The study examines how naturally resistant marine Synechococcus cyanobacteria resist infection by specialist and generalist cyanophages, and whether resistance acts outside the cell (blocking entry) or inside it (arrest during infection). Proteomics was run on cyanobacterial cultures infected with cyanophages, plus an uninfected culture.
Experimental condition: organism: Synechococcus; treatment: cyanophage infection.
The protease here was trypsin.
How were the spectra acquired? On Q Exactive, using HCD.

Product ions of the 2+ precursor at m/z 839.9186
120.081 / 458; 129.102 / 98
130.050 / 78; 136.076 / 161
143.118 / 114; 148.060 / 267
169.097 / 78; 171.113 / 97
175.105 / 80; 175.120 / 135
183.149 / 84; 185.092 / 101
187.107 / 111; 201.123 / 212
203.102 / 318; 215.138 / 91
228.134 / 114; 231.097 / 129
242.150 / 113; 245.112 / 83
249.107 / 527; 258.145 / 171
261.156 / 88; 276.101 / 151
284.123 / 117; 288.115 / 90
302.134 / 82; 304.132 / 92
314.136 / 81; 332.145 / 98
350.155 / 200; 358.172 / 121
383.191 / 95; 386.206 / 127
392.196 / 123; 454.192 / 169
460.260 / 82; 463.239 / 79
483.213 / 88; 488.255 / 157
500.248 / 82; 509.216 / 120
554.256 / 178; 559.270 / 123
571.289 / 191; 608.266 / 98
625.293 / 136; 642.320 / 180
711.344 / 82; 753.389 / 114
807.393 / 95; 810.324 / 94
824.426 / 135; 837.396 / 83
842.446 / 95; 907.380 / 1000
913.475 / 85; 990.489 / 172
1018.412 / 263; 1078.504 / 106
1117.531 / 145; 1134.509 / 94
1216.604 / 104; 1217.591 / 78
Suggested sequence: SGLQNAASIAGM(+15.99)VLTTE
How sure: confident
Competing matches: none found
Modified residues: oxidation on M12
Monoisotopic mass: 1677.8244 Da
Share of listed intensity explained: 38%
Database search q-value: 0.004
Measured neutral mass: 1677.823 Da
Termini: one end was not made by the enzyme
Ion assignments: 249.107 (y2), 148.060 (y1), 350.155 (y3), 571.289 (b6), 642.320 (b7), 554.256 (b6-17), 258.145 (b3), 276.101 (int AGM(+15.99)), 1117.531 (b12), 625.293 (b7-17), 824.426 (b9-18), 231.097 (y2-18), 386.206 (b4), 242.150 (int IAG), 1216.604 (b13), 332.145 (y3-18), 842.446 (b9), 304.132 (int GM(+15.99)V), 483.213 (b5-17), 913.475 (b10), 837.396 (y8), 500.248 (b5), 711.344 (b8-18), 463.239 (y4), 130.050 (y1-18)